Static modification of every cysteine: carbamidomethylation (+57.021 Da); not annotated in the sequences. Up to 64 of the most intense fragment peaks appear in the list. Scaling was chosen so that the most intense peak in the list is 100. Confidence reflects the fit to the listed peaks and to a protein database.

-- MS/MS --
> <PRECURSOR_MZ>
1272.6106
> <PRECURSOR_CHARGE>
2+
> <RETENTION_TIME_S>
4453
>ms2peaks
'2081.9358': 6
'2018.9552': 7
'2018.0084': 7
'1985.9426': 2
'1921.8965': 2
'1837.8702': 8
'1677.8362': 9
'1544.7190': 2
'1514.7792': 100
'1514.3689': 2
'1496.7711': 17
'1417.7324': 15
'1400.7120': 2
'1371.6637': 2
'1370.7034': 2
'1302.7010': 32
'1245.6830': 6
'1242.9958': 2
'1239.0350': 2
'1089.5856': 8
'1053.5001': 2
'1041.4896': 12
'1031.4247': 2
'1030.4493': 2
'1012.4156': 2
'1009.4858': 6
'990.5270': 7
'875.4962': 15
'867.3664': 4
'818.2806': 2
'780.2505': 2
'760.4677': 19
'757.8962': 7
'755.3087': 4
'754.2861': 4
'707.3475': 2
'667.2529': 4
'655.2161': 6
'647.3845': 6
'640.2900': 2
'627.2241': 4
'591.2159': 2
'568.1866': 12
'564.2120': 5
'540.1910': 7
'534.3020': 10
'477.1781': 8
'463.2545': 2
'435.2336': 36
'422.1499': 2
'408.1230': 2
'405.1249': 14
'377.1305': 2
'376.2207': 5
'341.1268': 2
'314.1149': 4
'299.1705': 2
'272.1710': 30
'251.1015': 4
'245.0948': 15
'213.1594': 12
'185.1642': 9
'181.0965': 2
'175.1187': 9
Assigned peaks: y(1) +R 175.12; y(2) +P 272.17; y(3) +Y 435.23; y(4) +V 534.30; y(5) +L 647.38; y(6) +L 760.47; y(7) +D 875.50; y(8) +D 990.53; y(9) +V 1089.59; y(11) +GV 1245.68; y(12) +G 1302.70; y(13) +D 1417.73; y(14) +P 1514.78; y(14)²⁺ 757.90; y(15) +Y 1677.84; y(16) +C 1837.87; y(18) +PM(+15.99) 2081.94; y(18)²⁺ 1041.49; b(2) +VI 213.16; b(3) +Y 376.22; b(4) +S 463.25; b(6) +PM(+15.99) 707.35; b(7) +C 867.37; b(8) +Y 1030.45; y(13)-NH3 1400.71; y(14)-H2O 1496.77; y(18)-CH4SO²⁺ 1009.49; b(8)-H2O 1012.42; a(2) 185.16; internal PM(+15.99) 245.09; internal YS 251.10; internal PM(+15.99)C 405.12; internal PM(+15.99)CY 568.19
Ranked matches: {"VIYSPM(+15.99)CYPDGGVVDDLLVYPR": 0.99}
Modified residues: oxidation on M6 | Molecular formula: C115H174N26O35S2 | Monoisotopic mass: 2543.2076 Da | Precursor error: -0.4 ppm | Bonds covered: 18 of 21 | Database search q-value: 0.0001 | Observed mass: 2543.207 Da | Residues whose order the peaks leave open: V1-I2, P5-M6, G12-V13

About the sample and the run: The sample comes from Moorella thermoacetica ATCC 39073. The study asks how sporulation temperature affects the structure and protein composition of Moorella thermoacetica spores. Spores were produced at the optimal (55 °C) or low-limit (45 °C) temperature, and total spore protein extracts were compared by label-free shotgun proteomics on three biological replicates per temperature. The sample: strain: ATCC 39073; material: spores; treatment: sporulation at 55 °C; medium: meat liver agar; extract: total spore protein extract. Proteins were cut into peptides with trypsin. The instrument was Exactive Plus, and the fragmentation method was HCD.